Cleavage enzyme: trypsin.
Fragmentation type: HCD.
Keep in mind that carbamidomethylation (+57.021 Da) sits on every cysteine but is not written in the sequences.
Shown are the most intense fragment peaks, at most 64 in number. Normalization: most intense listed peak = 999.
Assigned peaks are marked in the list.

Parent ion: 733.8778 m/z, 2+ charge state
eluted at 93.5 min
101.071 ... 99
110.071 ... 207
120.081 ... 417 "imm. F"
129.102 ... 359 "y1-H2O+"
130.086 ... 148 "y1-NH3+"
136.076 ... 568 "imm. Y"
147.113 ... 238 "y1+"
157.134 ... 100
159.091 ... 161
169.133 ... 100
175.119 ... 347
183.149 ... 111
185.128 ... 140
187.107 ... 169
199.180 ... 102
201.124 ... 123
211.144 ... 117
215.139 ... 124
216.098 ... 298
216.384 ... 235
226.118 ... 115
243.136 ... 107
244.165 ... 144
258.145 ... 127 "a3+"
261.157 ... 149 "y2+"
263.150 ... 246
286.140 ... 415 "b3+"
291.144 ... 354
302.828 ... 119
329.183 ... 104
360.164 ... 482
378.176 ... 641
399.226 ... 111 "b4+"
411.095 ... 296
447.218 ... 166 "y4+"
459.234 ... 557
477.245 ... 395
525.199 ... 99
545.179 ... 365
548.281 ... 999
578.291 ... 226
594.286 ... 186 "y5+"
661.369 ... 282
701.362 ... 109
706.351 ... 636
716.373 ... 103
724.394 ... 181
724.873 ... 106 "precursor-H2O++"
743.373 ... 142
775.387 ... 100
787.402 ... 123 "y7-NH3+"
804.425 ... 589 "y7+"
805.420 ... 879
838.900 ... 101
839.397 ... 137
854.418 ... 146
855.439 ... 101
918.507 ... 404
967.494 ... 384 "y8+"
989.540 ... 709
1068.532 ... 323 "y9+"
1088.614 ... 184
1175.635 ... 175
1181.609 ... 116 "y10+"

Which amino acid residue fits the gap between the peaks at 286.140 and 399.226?
Delta = 113.086; match: leucine or isoleucine (L/I) (residue mass 113.084).

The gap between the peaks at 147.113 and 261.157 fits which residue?
Here the gap is 114.044, a match for asparagine (N) with its residue mass of 114.043.

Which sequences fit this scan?
  GDLLTYPLFGENK: firm, 99%

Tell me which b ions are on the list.
b3 and b4.

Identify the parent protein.
3'-5' exoribonuclease HELZ2 (Helz2, E9QAM5), residues 261 to 273.

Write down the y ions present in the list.
y1, y2, y4, y5, y7, y8, y9 and y10.

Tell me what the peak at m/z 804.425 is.
At m/z 804.425: y7+, corresponding to the last 7 residues (PLFGENK), charge 1+.